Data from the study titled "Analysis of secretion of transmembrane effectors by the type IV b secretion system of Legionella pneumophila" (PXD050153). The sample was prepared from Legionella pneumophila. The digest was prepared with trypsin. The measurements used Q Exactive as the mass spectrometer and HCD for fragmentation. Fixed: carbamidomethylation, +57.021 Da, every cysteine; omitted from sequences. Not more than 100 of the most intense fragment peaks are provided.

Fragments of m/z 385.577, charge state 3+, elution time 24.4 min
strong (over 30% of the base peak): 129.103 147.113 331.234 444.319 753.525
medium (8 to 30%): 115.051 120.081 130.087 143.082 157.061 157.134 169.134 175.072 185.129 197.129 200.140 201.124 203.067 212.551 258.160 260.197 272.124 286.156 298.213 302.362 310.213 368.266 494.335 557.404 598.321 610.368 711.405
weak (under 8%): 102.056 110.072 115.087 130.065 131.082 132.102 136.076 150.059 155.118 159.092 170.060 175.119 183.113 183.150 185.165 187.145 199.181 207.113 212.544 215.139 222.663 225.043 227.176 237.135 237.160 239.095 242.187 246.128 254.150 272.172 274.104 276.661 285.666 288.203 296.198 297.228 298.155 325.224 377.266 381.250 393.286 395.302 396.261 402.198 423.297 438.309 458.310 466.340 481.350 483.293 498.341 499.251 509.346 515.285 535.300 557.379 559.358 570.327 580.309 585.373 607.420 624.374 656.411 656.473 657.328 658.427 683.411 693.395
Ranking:
- SDAKPVLIALK, uncertain
- SDAKPVIIALK, uncertain
Mass alone cannot separate the I and L versions.
Neutral mass: 1153.709 Da
Matched peaks (first sequence):
| m/z | ion |
|---|---|
| 129.103 | y1-H2O |
| 130.087 | y1-NH3 |
| 147.113 | y1 |
| 175.072 | a2 |
| 203.067 | b2 |
| 222.663 | y4++ |
| 242.187 | y2-H2O |
| 260.197 | y2 |
| 274.104 | b3 |
| 298.213 | LIA internal |
| 310.213 | PVL internal |
| 325.224 | KPV internal |
| 331.234 | y3 |
| 377.266 | y7++ |
| 396.261 | AKPV internal |
| 402.198 | b4 |
| 423.297 | PVLI internal |
| 438.309 | KPVL internal |
| 444.319 | y4 |
| 494.335 | PVLIA internal |
| 499.251 | b5 |
| 557.404 | y5 |
| 570.327 | a6 |
| 580.309 | b6-H2O |
| 598.321 | b6 |
| 607.420 | PVLIAL internal |
| 656.473 | y6 |
| 683.411 | a7 |
| 693.395 | b7-H2O |
| 711.405 | b7 |
| 753.525 | y7 |